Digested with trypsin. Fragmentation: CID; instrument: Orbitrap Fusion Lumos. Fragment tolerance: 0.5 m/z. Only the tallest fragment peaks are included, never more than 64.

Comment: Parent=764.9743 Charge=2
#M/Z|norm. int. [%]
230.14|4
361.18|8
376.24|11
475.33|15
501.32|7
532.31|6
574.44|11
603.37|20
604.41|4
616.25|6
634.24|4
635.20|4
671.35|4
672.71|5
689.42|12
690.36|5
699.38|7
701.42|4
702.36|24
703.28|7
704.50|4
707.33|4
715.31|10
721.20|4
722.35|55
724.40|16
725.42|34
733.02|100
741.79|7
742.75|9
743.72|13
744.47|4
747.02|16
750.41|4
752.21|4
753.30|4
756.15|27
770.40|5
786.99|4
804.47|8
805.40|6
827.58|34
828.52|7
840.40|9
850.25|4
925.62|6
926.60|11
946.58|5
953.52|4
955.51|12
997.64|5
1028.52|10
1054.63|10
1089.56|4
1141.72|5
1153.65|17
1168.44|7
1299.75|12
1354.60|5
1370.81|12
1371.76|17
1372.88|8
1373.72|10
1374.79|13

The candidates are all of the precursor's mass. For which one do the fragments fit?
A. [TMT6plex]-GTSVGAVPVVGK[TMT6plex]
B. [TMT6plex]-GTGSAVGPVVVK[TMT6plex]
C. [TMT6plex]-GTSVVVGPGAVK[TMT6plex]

B; [TMT6plex]-GTGSAVGPVVVK[TMT6plex]. The matched b and y ions number 11 for A, 14 for B and 9 for C.

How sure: very high, 99%
Peak assignments:
  376.24 y1
  475.33 y2
  532.31 b4
  574.44 y3
  603.37 b5
  604.41 b5 isotope
  702.36 b6
  703.28 b6 isotope
  756.15 prec-H2O++
  770.40 y5
  827.58 y6
  926.60 y7
  955.51 b9
  997.64 y8
  1054.63 b10
  1141.72 y10
  1153.65 b11